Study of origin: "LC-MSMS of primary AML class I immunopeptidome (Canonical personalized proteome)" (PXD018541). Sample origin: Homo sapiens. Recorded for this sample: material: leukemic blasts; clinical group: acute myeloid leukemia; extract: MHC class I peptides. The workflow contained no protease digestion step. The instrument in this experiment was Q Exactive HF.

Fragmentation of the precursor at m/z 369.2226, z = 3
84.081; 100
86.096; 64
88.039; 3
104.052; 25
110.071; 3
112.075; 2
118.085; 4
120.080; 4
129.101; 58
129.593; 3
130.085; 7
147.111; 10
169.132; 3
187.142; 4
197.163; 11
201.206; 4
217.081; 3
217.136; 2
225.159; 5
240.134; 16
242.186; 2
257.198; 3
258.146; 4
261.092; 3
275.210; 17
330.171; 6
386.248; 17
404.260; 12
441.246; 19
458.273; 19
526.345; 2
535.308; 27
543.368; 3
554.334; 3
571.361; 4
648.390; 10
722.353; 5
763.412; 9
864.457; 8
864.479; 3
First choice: KITDLMEKK (prob. 0.99)
Elemental formula: C48H88N12O15S; Monoisotopic mass: 1104.6213 Da; Matched intensity: 79%; Backbone bonds with an ion: 7 of 8; Source protein: Myeloid cell nuclear differentiation antigen (MNDA, P41218); Location: 47-55; Protein's organism: Homo sapiens; Observed mass: 1104.646 Da; Stretches of unproven order: K1-I2
Ion assignments: 84.081 is imm K-NH3, 86.096 is imm L/I, 88.039 is imm D, 104.052 is imm M, 129.593 is y2-NH3^2, 130.085 is y1-NH3, 147.111 is y1, 225.159 is b2-NH3, 240.134 is int EK-H2O, 242.186 is b2, 257.198 is y2-H2O, 258.146 is int EK, 261.092 is int ME, 275.210 is y2, 330.171 is int ITD, 386.248 is y3-H2O, 404.260 is y3, 441.246 is b4-NH3, 458.273 is b4, 535.308 is y4, 543.368 is a5, 554.334 is b5-NH3, 571.361 is b5, 648.390 is y5, 763.412 is y6, 864.457 is y7